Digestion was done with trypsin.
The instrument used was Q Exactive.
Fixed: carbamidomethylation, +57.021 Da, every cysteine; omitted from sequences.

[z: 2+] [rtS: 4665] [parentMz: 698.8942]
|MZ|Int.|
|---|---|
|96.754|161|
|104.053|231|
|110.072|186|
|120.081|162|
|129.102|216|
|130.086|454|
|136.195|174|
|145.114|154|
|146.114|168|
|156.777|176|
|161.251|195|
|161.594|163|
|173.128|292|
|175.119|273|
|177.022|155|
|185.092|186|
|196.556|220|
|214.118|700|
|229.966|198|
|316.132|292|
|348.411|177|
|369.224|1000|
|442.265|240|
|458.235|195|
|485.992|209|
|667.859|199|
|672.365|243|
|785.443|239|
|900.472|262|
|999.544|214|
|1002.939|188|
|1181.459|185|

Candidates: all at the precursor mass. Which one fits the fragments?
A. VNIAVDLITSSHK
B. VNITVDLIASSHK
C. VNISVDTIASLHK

Best fit: A

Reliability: very strong, 99%
Peak labels: H immonium at 110.072; y1-H2O at 129.102; y1-NH3 at 130.086; b2 at 214.118; y4 at 458.235; y6 at 672.365; y7 at 785.443; y8 at 900.472; y9 at 999.544